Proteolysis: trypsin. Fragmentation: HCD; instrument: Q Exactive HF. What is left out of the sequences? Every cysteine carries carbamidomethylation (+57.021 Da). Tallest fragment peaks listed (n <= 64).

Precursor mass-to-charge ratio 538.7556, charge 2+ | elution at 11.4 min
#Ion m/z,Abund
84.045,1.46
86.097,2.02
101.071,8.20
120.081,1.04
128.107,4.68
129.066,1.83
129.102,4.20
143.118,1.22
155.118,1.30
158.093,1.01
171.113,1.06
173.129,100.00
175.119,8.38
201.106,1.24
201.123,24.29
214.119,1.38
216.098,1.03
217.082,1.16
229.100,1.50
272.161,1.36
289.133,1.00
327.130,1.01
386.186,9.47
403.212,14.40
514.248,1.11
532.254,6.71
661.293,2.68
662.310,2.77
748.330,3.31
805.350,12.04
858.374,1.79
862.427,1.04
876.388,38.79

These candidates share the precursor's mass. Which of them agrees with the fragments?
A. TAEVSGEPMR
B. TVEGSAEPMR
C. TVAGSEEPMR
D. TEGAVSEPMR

Result: C, TVAGSEEPMR.

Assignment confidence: 99%
What each peak is: 84.05 (imm. E-18) | 101.07 (internal-AG-28) | 129.07 (internal-AG) | 143.12 (internal-VA-28) | 158.09 (y1-17) | 171.11 (internal-VA) | 173.13 (a2) | 175.12 (y1) | 201.11 (internal-PM-28) | 201.12 (b2) | 216.10 (internal-AGS) | 217.08 (internal-SE) | 229.10 (internal-PM) | 272.16 (b3) | 289.13 (y2-17) | 386.19 (y3-17) | 403.21 (y3) | 514.25 (y4-18) | 532.25 (y4) | 661.29 (y5) | 748.33 (y6) | 805.35 (y7) | 858.37 (y8-18) | 876.39 (y8)